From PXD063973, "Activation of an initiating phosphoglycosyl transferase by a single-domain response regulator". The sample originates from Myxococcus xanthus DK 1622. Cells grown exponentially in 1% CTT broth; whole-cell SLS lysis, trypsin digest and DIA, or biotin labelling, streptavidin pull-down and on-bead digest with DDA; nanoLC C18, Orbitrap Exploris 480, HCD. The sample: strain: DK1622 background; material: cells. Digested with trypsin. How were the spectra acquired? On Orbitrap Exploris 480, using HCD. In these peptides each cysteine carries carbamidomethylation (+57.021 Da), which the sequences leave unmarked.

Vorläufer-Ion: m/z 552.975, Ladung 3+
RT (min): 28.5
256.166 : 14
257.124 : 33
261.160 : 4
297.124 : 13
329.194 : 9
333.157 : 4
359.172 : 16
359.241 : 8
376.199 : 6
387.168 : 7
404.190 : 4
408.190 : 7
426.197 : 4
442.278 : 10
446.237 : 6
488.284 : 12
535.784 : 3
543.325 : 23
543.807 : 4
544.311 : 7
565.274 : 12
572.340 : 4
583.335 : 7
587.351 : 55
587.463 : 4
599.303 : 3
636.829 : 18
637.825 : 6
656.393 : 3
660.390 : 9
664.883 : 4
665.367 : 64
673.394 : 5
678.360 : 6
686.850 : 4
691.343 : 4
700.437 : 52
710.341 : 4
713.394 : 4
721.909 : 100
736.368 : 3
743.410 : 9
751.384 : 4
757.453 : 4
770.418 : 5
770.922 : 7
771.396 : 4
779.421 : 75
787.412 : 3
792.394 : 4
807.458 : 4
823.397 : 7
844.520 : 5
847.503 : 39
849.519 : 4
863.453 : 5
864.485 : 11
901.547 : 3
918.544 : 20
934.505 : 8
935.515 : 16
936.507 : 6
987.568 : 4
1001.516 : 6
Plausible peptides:
#1 VDLGERPFSLTLGRP (prob. 99%)
Molecular formula: C74H121N21O22
Share of listed intensity explained: 38%
Cleavages seen: 9 of 14
Protein match: Heat shock protein 70 family protein (MXAN_5323, Q1D1K0)
Position in protein: 499-513
Observed mass: 1655.903 Da
Cleavage: one end was not made by the enzyme
Explained peaks:
y13^2+ 721.91
y14^2+ 779.42
y12^2+ 665.37
y5 543.33
y4 442.28
y3 329.19
y14-NH3^2+ 770.92
b9 1001.52
y14-H2O^2+ 770.42
y10^2+ 572.34
y13-NH3^2+ 713.39
y9 987.57